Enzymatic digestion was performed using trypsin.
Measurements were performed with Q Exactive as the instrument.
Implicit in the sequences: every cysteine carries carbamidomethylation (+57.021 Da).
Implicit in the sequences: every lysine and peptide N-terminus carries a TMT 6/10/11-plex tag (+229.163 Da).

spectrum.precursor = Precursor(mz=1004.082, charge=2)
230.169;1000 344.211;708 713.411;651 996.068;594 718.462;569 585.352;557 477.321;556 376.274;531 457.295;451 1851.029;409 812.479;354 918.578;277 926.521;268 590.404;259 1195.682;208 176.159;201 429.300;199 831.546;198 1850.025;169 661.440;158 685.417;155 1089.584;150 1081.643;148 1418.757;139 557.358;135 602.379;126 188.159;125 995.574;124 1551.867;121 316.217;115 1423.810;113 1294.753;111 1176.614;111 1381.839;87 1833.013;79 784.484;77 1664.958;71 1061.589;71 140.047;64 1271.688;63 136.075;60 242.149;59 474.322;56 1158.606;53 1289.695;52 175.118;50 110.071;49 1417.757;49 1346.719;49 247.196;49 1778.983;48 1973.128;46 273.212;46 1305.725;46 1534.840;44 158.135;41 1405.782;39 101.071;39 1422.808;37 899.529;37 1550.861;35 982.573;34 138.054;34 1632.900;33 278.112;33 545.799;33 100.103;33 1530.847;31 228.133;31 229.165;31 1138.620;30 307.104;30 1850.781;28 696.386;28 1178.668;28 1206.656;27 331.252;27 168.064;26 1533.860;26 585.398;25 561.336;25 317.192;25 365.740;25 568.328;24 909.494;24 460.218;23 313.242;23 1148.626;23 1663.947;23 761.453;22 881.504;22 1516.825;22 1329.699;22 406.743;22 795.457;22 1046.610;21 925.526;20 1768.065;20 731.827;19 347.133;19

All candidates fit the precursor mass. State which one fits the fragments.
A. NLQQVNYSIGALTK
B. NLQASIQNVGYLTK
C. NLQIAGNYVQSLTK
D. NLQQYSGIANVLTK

Answer A: NLQQVNYSIGALTK.

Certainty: secure, 99%
Peak assignments: y1 376.27, y2 477.32, y3 590.40, y4 661.44, y5 718.46, y6 831.55, y7 918.58, y8 1081.64, y9 1195.68, y10 1294.75, y11 1422.81, y12 1550.86, y13 1663.95, b1 344.21, b2 457.30, b3 585.35, b4 713.41, b5 812.48, b6 926.52, b7 1089.58, b8 1176.61, b9 1289.70, b10 1346.72, b11 1417.76, b12 1530.85, y11-NH3 1405.78, b3-NH3 568.33, b4-NH3 696.39, b5-NH3 795.46, b6-NH3 909.49, b8-H2O 1158.61, b9-H2O 1271.69, b10-NH3 1329.70, a1 316.22, a2 429.30, a3 557.36, a4 685.42, a5 784.48, a7 1061.59, a8 1148.63, precursor-NH3^2 995.57, internal QV 228.13, internal LQ 242.15, internal NY 278.11, immonium Q 101.07, immonium Y 136.08, whole tag 230.17